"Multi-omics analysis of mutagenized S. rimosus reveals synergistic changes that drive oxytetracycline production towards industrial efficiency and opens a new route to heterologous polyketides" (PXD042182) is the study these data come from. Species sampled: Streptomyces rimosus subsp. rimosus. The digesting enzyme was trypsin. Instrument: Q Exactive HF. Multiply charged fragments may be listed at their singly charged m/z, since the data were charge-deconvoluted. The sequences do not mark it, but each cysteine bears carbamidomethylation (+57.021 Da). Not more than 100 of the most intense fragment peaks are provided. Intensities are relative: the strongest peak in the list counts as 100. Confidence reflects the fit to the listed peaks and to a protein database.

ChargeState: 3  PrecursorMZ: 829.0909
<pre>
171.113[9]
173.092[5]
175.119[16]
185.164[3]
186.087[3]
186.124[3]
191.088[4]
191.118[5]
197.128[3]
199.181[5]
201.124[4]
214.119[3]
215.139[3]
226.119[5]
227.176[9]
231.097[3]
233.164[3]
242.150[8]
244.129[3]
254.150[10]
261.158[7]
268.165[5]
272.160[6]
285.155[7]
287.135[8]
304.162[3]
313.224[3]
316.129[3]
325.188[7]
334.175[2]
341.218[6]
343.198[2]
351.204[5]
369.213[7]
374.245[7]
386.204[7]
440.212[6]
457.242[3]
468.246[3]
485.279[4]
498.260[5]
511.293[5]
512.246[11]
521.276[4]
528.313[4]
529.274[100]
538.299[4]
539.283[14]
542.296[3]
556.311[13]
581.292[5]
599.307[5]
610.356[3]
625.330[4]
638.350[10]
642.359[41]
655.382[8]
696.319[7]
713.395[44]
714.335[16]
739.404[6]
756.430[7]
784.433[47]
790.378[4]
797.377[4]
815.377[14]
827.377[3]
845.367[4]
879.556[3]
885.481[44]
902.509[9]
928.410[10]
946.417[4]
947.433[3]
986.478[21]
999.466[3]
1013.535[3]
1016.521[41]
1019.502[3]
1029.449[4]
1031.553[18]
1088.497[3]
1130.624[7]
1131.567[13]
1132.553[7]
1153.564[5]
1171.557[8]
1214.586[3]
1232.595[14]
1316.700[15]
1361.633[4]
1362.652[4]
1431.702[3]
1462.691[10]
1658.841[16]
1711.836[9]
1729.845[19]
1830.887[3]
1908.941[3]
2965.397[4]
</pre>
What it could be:
1. GITANVVTPGLTETDMTAALPQER [99%]
Mods: none
Theoretical neutral mass: 2484.2530 Da
Error: -0.9 ppm
Intensity explained: 66%
Bonds covered: 18 of 23
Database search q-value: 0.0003
From protein: 3-oxoacyl-[acyl-carrier-protein] reductase FabG1 (fabG6, A0ABY3YVC2)
Taxon: Streptomyces rimosus
Measured neutral mass: 2484.251 Da
Labelled peaks: 171.11: b2 | 173.09: int TA | 175.12: y1 | 186.09: int AN | 186.12: int NV-CO | 197.13: int IT-H2O | 201.12: int VT | 214.12: int NV | 215.14: int IT | 226.12: int PQ | 231.10: int TE | 244.13: int TAA | 254.15: b3-H2O | 268.17: int PGL | 272.16: b3 | 285.16: int ANV | 287.14: y2-NH3 | 304.16: y2 | 325.19: b4-H2O | 343.20: b4 | 369.21: int TPGL | 386.20: int TANV | 440.21: b5-NH3 | 457.24: b5 | 468.25: int LPQE | 498.26: int PGLTE | 512.25: y4-NH3 | 528.31: a6 | 529.27: y4 | 538.30: b6-H2O | 539.28: b6-NH3 | 556.31: b6 | 599.31: int PGLTET | 625.33: y5-NH3 | 638.35: b7-NH3 | 642.36: y5 | 655.38: b7 | 713.40: y6 | 739.40: b8-NH3 | 756.43: b8 | 784.43: y7 | 885.48: y8 | 1016.52: y9 | 1214.59: y11-H2O | 1232.60: y11 | 1361.63: y12 | 1462.69: y13 | 1711.84: y16-H2O | 1729.85: y16 | 1830.89: y17